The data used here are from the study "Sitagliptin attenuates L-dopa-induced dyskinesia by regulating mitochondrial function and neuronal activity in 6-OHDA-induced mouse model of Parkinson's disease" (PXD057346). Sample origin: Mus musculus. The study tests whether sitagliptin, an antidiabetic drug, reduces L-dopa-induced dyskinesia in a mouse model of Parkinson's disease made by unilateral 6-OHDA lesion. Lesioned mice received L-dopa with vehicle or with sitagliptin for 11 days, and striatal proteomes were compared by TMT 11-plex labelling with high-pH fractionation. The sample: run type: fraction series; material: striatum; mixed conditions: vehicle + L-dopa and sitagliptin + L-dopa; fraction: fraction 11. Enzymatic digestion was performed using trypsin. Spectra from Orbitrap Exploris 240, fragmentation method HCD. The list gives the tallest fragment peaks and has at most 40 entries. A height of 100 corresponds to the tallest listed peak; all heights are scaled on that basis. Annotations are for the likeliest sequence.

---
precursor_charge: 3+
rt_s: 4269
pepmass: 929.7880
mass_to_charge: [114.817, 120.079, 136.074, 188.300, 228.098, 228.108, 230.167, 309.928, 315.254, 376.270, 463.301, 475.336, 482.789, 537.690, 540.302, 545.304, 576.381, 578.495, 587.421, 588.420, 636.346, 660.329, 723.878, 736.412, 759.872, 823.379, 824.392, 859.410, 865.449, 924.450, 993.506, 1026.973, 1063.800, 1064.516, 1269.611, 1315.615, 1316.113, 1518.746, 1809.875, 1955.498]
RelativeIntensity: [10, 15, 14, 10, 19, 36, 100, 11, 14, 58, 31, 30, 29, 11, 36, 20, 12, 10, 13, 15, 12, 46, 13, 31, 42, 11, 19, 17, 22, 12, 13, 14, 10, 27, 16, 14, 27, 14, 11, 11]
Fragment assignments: F immonium = 120.079, cleaved tag = 230.167, a1 = 315.254, y1 = 376.270, y2 = 463.301, b3 = 545.304, y3 = 576.381, b4 = 660.329, y4 = 736.412, b12^2+ = 759.872, b13^2+ = 824.392, y5 = 865.449, y6 = 993.506, y16^2+ = 1064.516, y8 = 1269.611, b12 = 1518.746
Ranking:
* (tmt)-ISDDSRTASQLDEFQEC(cam)LSK(tmt), probability 0.99
Error: -13.5 ppm; Intensity explained: 55%; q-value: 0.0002; From protein: E3 ubiquitin-protein ligase COP1 (Cop1, Q9R1A8); Protein positions: 381-400